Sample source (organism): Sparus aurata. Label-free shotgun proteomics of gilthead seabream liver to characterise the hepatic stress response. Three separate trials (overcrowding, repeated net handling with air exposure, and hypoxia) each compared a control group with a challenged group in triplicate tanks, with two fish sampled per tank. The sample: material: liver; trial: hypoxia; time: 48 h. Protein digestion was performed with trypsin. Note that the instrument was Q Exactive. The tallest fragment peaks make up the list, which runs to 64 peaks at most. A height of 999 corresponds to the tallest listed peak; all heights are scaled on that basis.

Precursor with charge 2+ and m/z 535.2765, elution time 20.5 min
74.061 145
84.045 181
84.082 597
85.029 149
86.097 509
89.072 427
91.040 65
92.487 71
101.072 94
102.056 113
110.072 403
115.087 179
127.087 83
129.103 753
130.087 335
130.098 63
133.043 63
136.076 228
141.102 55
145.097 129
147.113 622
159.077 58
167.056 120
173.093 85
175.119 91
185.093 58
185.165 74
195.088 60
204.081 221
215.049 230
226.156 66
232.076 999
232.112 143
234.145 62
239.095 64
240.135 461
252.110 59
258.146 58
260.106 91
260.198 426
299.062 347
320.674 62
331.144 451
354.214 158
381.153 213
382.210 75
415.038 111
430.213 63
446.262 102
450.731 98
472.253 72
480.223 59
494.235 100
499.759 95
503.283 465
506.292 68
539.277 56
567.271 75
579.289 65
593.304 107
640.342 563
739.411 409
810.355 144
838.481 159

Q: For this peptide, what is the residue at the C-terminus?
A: Lysine (K)

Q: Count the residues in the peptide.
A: It contains 10 residues.

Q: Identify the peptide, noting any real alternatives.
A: AC(+57.02)VVHGGELK
Match confidence: firm

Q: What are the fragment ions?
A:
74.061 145 ?
84.045 181 immonium E-H2O
84.082 597 immonium K-NH3
85.029 149 ?
86.097 509 immonium L/I
89.072 427 ?
91.040 65 ?
92.487 71 ?
101.072 94 ?
102.056 113 immonium E
110.072 403 immonium H
115.087 179 ?
127.087 83 ?
129.103 753 y1-H2O+
130.087 335 y1-NH3+
130.098 63 ?
133.043 63 immonium C(cam)
136.076 228 ?
141.102 55 ?
145.097 129 ?
147.113 622 y1+
159.077 58 ?
167.056 120 ?
173.093 85 ?
175.119 91 ?
185.093 58 ?
185.165 74 ?
195.088 60 internal HG
204.081 221 a2+
215.049 230 ?
226.156 66 ?
232.076 999 b2+
232.112 143 internal C(+57.02)V-CO
234.145 62 ?
239.095 64 ?
240.135 461 ?
252.110 59 internal HGG
258.146 58 ?
260.106 91 internal C(+57.02)V
260.198 426 y2+
299.062 347 ?
320.674 62 y6++
331.144 451 b3+
354.214 158 ?
381.153 213 internal HGGE
382.210 75 ?
415.038 111 ?
430.213 63 b4+
446.262 102 y4+
450.731 98 ?
472.253 72 ?
480.223 59 ?
494.235 100 ?
499.759 95 y9++
503.283 465 y5+
506.292 68 ?
539.277 56 a5+
567.271 75 b5+
579.289 65 ?
593.304 107 ?
640.342 563 y6+
739.411 409 y7+
810.355 144 b8+
838.481 159 y8+

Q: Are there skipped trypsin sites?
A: It has none.